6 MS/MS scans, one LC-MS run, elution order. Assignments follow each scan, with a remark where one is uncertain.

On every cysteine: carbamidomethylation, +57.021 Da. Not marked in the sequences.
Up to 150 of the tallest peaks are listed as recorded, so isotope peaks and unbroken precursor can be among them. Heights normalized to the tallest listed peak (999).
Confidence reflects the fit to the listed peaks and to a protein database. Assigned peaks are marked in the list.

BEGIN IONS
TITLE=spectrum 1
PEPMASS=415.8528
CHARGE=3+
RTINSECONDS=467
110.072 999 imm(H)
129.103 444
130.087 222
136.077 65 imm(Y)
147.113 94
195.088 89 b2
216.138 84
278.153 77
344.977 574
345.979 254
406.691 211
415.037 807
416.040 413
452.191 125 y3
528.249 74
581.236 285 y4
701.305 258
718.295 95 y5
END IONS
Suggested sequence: HGGLYHENM[Dioxidation]R (confidence 0.40)

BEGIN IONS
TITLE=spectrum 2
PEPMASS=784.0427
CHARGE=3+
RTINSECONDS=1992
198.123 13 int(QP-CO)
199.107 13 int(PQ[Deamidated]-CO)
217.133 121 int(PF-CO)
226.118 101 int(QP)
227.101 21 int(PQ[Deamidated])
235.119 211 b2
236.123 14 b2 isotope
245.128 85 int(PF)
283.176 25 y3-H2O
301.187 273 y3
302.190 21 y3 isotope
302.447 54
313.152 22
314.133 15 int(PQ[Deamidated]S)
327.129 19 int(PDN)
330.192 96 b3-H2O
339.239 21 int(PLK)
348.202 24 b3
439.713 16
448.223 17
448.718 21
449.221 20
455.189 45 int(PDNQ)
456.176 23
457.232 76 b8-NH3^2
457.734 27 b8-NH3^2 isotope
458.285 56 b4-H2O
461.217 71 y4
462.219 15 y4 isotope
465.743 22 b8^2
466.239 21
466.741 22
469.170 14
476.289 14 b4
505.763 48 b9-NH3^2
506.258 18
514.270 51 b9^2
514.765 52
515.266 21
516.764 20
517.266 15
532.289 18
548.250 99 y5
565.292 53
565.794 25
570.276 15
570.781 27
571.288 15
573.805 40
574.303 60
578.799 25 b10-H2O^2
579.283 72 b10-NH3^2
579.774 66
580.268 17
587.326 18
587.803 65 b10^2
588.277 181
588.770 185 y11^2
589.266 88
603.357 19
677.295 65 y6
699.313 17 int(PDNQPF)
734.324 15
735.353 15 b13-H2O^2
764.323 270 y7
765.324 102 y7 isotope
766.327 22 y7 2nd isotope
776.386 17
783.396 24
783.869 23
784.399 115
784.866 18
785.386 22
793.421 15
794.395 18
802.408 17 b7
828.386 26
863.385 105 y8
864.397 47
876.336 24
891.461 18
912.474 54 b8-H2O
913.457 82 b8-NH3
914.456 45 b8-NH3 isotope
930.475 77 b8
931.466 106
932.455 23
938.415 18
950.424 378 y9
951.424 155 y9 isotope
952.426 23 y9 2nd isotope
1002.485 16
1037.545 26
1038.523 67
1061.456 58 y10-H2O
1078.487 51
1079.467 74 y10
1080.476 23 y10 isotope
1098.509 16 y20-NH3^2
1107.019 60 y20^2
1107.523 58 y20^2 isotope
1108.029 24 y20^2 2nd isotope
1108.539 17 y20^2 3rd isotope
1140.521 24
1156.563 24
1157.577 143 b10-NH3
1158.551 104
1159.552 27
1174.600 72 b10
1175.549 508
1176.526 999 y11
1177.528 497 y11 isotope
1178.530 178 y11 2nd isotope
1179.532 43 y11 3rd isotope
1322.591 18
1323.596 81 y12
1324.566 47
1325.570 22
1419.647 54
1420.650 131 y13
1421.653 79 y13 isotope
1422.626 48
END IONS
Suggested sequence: HPLKPDNQPFPQ[Deamidated]SVSESCPGK (confidence 0.95)
Protein: Histidine-rich glycoprotein (HRG, P04196); Location: 487-507; Species: Homo sapiens

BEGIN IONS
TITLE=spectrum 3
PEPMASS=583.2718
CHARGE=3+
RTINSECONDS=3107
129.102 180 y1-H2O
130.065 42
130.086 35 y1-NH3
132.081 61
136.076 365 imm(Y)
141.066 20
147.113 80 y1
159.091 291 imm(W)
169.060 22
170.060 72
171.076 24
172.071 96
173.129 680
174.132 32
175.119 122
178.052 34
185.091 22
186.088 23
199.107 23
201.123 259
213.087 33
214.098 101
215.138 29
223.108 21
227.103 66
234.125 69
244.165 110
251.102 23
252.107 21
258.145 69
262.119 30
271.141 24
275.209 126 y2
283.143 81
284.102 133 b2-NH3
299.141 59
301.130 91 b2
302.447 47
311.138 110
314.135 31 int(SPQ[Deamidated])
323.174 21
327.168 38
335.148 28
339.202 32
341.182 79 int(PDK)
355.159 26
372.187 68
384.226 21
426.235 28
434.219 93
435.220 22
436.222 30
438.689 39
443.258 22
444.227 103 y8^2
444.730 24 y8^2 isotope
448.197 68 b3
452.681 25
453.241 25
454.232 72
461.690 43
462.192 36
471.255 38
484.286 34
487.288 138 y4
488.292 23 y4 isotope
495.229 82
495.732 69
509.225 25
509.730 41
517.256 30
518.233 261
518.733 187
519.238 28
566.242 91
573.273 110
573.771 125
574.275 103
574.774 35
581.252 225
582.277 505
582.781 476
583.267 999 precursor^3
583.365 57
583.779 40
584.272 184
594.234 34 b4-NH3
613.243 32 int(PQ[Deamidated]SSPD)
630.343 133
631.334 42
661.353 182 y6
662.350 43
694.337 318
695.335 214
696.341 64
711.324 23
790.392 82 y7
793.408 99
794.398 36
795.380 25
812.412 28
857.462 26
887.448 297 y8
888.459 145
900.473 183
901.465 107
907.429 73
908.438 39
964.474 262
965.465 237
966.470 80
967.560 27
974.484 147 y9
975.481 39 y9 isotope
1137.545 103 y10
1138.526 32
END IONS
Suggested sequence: WNFYYSPQ[Deamidated]SSPDKK (confidence 0.99)
Protein: Apolipoprotein B-100 (APOB, P04114); Location: 4022-4035; Species: Homo sapiens

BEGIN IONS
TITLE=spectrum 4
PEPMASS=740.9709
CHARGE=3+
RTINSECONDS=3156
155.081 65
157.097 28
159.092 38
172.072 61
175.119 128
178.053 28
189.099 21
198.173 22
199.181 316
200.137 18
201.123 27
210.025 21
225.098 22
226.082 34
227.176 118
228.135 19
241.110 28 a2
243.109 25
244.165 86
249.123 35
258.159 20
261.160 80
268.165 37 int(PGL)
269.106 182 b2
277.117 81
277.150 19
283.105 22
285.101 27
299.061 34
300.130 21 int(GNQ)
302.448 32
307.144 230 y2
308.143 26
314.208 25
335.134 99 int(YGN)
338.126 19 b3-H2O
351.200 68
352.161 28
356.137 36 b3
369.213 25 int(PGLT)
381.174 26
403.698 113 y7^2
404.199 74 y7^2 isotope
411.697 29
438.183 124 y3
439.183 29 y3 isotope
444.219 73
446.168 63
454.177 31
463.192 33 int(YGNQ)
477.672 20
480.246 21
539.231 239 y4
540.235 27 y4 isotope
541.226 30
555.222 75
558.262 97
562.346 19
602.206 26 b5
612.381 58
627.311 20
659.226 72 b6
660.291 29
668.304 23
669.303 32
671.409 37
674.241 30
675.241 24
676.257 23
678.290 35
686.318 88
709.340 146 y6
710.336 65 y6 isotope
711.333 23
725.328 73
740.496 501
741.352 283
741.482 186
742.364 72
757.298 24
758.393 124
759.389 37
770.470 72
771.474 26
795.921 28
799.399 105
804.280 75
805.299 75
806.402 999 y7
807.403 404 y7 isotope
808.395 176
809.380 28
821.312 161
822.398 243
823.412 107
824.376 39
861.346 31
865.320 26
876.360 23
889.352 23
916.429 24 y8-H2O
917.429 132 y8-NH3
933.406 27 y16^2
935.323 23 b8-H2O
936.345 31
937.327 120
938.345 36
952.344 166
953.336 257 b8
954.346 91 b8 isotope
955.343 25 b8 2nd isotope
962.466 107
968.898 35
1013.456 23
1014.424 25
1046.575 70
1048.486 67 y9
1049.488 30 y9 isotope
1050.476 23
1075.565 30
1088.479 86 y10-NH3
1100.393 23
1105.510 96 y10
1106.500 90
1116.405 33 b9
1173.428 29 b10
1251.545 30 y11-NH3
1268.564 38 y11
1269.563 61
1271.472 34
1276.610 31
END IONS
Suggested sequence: MHSMN[Deamidated]GFM[Oxidation]YGNQPGLTMCK (confidence 0.90); else MHSM[Oxidation]N[Deamidated]GFMYGNQPGLTMCK (confidence 0.05)
Protein: Ceruloplasmin (CP, P00450); Location: 620-638; Species: Homo sapiens

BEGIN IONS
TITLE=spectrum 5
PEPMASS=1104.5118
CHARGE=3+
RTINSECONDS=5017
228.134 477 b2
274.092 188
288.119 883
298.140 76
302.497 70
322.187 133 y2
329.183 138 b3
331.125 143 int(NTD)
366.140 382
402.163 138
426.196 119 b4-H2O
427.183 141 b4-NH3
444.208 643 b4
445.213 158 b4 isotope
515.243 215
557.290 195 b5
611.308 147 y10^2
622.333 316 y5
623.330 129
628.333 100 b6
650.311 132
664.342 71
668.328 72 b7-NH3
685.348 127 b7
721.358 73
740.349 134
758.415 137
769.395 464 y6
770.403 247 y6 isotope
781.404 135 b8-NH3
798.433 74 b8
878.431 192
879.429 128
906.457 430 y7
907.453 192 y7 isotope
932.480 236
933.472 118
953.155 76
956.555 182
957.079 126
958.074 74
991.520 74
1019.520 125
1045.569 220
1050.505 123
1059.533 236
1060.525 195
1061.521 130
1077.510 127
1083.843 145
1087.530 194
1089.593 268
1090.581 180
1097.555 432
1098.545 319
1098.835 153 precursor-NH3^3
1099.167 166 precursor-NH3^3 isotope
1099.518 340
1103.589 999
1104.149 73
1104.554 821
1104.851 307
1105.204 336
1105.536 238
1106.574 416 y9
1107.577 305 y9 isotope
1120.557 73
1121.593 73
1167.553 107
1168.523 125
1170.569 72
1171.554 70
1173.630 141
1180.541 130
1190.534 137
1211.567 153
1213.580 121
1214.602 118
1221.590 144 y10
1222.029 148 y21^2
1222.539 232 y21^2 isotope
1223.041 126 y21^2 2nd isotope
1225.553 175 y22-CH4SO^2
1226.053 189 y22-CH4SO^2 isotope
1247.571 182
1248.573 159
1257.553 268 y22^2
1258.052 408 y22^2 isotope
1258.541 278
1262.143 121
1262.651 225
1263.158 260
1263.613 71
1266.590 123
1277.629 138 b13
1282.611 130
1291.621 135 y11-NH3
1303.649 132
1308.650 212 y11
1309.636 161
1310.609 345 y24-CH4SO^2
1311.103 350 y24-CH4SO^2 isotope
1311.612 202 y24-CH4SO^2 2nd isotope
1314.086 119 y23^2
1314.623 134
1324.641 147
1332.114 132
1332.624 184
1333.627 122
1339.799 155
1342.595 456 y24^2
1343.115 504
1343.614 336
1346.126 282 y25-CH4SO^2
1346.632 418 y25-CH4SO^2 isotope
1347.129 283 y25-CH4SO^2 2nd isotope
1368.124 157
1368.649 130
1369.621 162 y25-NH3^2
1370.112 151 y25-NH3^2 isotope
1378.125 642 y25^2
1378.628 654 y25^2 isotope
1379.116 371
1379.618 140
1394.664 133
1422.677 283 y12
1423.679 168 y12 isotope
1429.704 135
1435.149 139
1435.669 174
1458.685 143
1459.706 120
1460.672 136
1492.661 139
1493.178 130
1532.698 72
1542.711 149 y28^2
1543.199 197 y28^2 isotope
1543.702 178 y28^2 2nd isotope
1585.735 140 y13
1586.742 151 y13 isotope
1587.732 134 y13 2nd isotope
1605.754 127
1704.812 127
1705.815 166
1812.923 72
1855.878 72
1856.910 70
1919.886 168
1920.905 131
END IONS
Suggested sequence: LNTDIAGLASAIDM[Oxidation]STNYNSDSLHFSNVFR and a sodium ion in place of a proton (+21.982 Da), position not fixed by the fragments (confidence 0.90)
Protein: Apolipoprotein B-100 (APOB, P04114); Location: 1868-1897; Species: Homo sapiens

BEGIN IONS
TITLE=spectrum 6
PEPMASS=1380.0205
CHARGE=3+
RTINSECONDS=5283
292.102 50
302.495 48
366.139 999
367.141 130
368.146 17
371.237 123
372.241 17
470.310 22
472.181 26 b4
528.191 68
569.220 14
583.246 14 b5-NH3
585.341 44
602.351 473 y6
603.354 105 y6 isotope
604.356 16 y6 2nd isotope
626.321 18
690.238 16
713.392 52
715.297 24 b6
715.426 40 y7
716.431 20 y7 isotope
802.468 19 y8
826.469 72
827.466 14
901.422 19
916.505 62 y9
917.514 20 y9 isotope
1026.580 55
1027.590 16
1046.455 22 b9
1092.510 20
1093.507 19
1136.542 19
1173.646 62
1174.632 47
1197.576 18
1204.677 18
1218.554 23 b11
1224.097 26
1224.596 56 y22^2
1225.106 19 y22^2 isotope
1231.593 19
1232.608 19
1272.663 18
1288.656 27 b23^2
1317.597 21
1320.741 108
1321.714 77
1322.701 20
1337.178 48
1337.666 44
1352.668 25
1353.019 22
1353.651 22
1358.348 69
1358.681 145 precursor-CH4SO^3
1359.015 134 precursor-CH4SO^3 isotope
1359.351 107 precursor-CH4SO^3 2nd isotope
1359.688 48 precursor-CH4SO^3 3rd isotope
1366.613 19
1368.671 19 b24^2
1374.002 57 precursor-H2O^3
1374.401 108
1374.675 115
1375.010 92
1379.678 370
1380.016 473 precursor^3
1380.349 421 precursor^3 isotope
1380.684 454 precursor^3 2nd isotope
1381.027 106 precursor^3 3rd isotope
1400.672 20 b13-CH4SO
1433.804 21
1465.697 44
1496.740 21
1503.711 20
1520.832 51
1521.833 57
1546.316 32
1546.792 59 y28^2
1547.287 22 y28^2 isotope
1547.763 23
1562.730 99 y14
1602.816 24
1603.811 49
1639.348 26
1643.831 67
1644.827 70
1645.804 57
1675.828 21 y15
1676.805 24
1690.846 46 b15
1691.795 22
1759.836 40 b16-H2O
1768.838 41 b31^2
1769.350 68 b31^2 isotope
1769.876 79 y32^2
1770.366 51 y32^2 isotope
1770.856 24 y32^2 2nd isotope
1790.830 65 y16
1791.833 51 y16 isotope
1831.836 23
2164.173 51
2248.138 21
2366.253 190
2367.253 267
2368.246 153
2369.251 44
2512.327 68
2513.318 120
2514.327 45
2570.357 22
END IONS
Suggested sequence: NNNEKDM[Oxidation]ALTAFVLISLQ[Deamidated]EAKDICEEQ[Deamidated]VNSLPGSITK (confidence 0.60); else NNNEKDM[Oxidation]ALTAFVLISLQEAKDICEEQ[Deamidated]VNSLPGSITK via the M+1 peak (confidence 0.15)

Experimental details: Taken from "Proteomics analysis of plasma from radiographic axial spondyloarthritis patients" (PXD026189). Sample from Homo sapiens. Sample details: material: depleted plasma; treatment: adalimumab; clinical group: axial spondyloarthritis, non-responder. Proteins were subjected to digestion with trypsin. These spectra were measured on Q Exactive HF.